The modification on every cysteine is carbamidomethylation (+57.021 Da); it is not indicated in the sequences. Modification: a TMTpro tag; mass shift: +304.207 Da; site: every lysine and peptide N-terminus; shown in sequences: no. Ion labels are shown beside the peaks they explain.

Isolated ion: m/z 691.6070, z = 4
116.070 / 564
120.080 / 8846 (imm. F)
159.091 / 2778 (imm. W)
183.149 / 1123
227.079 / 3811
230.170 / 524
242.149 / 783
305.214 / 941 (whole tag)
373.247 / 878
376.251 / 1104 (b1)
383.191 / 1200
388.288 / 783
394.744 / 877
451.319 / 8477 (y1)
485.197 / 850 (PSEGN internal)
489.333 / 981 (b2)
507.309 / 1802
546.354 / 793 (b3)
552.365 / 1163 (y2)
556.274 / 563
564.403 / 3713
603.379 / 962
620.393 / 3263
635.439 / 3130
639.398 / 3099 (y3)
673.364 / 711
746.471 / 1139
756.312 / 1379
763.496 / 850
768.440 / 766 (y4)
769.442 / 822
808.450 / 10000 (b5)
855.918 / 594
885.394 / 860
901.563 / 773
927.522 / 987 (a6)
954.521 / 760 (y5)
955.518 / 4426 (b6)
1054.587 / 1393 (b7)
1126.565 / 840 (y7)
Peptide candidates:
1) ALGFDFVPSEGNVGDWESTK: 99%
Chemical formula: C113[13C]14H189N25[15N]4O39
Mass error: -2.2 ppm
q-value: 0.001

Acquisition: The protein sample was treated with trypsin for digestion. The spectra were recorded on Orbitrap Exploris 480. Processing: isotope clusters collapsed and converted to charge 1; other peaks left as measured.